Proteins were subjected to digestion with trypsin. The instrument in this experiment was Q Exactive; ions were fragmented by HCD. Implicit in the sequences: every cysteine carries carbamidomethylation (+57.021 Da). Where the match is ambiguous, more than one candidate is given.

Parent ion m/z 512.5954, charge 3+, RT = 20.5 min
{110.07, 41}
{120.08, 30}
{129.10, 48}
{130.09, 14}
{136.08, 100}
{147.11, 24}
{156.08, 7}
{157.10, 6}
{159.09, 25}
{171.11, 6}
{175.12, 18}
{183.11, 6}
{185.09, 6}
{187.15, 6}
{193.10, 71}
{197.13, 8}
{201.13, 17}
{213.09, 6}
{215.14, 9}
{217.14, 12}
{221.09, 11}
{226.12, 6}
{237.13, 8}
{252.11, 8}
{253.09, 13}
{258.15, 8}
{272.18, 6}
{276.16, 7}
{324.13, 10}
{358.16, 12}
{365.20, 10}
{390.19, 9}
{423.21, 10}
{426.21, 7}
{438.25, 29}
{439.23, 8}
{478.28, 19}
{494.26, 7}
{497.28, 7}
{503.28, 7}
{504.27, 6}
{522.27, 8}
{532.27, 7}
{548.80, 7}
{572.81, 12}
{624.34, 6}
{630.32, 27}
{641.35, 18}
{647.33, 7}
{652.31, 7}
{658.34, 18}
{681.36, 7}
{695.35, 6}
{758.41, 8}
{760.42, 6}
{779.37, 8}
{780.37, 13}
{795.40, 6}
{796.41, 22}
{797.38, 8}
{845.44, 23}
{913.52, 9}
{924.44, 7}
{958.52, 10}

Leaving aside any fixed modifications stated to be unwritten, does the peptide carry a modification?
No reportable modification.

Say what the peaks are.
147.11 [y1 +K]; 276.16 [y2 +E]; 630.32 [y5 +PQE]; 758.41 [y6 +K]; 845.44 [y7 +S]; 958.52 [y8 +I]; 572.81 [y9++ +W]; 658.34 [y11++ +GN]; 221.09 [b2 +GY]; 129.10 [y1-H2O]; 130.09 [y1-NH3]; 258.15 [y2-H2O]; 193.10 [a2]; 136.08 [immonium Y]; 159.09 [immonium W]

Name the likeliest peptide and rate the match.
GYGNWISKPQEEK 99%

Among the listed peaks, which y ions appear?
y1, y2, y5, y6, y7, y8, y9 and y11.

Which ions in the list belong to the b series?
b2.